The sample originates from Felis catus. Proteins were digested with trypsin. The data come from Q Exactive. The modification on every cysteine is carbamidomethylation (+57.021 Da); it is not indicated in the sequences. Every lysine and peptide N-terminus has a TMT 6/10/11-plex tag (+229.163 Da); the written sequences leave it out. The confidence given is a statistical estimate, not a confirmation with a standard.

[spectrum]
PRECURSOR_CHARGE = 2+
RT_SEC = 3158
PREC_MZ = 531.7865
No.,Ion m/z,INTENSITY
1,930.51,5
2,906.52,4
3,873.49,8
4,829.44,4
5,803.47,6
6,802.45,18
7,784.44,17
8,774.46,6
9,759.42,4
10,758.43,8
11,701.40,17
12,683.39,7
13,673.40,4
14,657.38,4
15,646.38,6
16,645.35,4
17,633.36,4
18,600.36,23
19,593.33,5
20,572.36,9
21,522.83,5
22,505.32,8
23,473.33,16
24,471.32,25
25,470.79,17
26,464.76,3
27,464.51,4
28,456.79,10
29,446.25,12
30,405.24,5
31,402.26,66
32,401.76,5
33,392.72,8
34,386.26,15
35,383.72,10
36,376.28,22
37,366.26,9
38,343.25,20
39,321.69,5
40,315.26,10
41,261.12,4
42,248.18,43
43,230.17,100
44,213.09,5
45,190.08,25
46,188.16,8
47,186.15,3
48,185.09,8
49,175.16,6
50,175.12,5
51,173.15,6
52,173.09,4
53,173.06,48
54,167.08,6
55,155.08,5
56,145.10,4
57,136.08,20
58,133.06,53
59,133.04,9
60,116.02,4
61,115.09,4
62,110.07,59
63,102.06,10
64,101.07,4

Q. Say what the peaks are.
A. y1 (133.06), y2 (190.08), y3 (261.12), b1 (343.25), b2 (471.32), b3 (600.36), b4 (701.40), b5 (802.45), b6 (873.49), b7 (930.51), y2-NH3 (173.06), b4-H2O (683.39), b5-H2O (784.44), a1 (315.26), a3 (572.36), a5 (774.46), imm Q (101.07), imm E (102.06), whole tag (230.17)

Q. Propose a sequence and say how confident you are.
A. IQETTAGN
How sure: 99%
Lower-ranked matches: nothing close

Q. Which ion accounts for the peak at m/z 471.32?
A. mz=471.32; ion=b2; description=the first 2 residues (IQ), charge 1+

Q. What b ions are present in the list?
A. b1, b2, b3, b4, b5, b6 and b7.